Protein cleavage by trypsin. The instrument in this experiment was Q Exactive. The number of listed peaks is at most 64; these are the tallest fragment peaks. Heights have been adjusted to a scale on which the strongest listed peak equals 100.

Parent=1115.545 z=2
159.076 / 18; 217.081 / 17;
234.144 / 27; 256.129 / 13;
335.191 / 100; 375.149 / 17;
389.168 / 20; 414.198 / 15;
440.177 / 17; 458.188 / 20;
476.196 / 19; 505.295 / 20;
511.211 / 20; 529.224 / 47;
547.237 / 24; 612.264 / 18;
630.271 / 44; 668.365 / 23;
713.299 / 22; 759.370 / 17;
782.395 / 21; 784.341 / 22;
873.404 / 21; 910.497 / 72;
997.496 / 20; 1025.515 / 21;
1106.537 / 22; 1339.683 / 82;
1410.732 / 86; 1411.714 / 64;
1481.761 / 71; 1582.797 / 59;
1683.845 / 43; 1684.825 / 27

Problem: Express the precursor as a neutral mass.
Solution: The expression (m/z − 1.00728) × 2 evaluates to 2229.075 Da.

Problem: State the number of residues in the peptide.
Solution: The peptide has 22 residues.

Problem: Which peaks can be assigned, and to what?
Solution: y2 at 234.144, y3 at 335.191, y5 at 505.295, y6 at 668.365, y7 at 782.395, y8 at 910.497, y9 at 1025.515, y12 at 1339.683, y13 at 1410.732, y14 at 1481.761, y15 at 1582.797, y16 at 1683.845, b2 at 159.076, b4 at 375.149, b5 at 476.196, b6 at 547.237, b5-H2O at 458.188, b6-H2O at 529.224, b7-H2O at 630.271, b10-H2O at 873.404, precursor-H2O 2+ at 1106.537, internal TD at 217.081, internal ATDT at 389.168

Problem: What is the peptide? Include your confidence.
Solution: SATDTATTAASNLDKNYGITSK
Confidence: 0.99